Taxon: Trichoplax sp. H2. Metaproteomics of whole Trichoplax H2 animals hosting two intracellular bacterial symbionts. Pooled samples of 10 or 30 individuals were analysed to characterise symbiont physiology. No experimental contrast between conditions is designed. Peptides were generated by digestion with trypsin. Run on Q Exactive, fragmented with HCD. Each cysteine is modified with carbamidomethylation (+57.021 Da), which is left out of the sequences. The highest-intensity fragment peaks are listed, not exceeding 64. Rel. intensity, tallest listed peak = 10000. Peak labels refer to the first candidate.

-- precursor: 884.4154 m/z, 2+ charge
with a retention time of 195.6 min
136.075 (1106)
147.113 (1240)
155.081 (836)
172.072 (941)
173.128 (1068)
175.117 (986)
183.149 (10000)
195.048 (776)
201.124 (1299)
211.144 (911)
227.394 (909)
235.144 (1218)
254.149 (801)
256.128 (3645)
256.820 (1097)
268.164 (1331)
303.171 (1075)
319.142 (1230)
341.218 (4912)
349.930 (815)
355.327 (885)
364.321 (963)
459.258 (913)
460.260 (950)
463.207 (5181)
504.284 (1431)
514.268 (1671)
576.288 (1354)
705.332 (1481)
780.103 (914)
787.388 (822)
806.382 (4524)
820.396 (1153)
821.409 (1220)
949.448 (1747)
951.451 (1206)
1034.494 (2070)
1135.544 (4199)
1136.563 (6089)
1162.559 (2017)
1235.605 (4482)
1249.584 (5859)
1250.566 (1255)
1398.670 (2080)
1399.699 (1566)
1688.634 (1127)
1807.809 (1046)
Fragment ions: 175.117 -> y1, 463.207 -> y3, 576.288 -> y4, 705.332 -> y5, 806.382 -> y6, 1034.494 -> y8, 1162.559 -> y10, 1249.584 -> y11, 201.124 -> b2, 173.128 -> a2, 319.142 -> internal NGF
Proposed sequence: VTNGFSGADLTEICQR - strong
PTMs: only the fixed ones | Elemental formula: C73H118N22O27S | Calculated monoisotopic mass: 1766.8257 Da | Explained intensity: 29% | Bond coverage: 9 of 15 | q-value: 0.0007 | Observed mass: 1766.816 Da | Order taken from the database: V1-T2, N3-F5, G7-A8, D9-L10, C14-Q15